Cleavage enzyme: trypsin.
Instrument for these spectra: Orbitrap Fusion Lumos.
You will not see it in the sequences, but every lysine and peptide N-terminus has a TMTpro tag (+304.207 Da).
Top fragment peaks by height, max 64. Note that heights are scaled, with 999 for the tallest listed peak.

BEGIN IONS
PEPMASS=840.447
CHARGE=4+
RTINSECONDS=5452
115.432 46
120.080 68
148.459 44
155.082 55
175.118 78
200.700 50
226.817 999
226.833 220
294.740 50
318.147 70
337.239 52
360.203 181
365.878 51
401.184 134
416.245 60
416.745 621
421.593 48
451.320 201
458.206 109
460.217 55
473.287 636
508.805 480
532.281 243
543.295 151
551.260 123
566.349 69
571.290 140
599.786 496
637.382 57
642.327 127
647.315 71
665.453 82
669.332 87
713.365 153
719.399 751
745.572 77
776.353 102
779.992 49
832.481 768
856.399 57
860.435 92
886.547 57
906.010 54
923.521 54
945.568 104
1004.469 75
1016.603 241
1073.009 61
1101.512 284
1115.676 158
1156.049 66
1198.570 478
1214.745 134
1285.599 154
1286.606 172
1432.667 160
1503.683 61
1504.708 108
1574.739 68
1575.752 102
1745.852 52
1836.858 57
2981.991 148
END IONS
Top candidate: SGVGGGILAVVPGVM[Oxidation]GIAAFSPPLDEDGNSVR
Est. probability: 99%
Close rivals: none in contention
PTMs: oxidation on M15; Chemical formula: C141[13C]7H241N37[15N]2O47S; Explained intensity: 50%; Bond coverage: 16 of 31; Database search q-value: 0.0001; Precursor neutral mass: 3357.759 Da; Order not shown by the fragments: S1-G6, P12-I17, L24-D25, G28-V31
Peak annotations:
120.08  Imm-F
155.08  int(PG)
175.12  y1
318.15  int(M[Oxidation]GI)
401.18  int(PGVM[Oxidation])
458.21  int(PGVM[Oxidation]G)
532.28  y5
551.26  y10(2+)
571.29  int(PGVM[Oxidation]GI)
599.79  y11(2+)
647.32  y6
719.40  b6
776.35  y7
832.48  b7
945.57  b8
1004.47  y9
1016.60  b9
1073.01  y21(2+)
1101.51  y10
1115.68  b10
1198.57  y11
1214.75  b11
1285.60  y12
1286.61  y12 isotope
1432.67  y13
1574.74  y15
1575.75  y15 isotope